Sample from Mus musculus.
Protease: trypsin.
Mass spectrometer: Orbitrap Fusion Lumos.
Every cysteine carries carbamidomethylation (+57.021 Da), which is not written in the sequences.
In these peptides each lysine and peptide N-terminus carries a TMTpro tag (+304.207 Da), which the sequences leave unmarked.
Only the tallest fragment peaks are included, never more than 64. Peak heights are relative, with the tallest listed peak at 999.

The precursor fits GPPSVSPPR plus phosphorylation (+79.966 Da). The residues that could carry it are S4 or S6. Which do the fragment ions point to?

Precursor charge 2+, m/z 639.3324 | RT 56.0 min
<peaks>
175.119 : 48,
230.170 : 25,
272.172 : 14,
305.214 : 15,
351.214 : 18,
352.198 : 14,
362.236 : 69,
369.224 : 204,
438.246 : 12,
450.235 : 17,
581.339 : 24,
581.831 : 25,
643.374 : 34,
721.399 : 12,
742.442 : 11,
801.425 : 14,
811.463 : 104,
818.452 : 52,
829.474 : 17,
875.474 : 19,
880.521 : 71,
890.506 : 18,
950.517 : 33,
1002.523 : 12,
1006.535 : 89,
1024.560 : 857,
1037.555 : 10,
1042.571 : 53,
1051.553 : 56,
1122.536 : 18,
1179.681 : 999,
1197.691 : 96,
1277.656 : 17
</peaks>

Evidence: b4 at 643.374 and b5 at 742.442. Fits S6. Does not fit S4. S6 bears the modification, and the peptide is GPPSVS(ph)PPR.

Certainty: 99%
Ions assigned: 175.119 y1 | 272.172 y2 | 305.214 tag ion | 351.214 y3-H2O | 352.198 y3-NH3 | 362.236 b1 | 369.224 y3 | 438.246 y4-H3PO4 | 643.374 b4 | 721.399 y7-H3PO4 | 742.442 b5 | 811.463 b6-H3PO4 | 818.452 y8-H3PO4 | 1277.656 precursor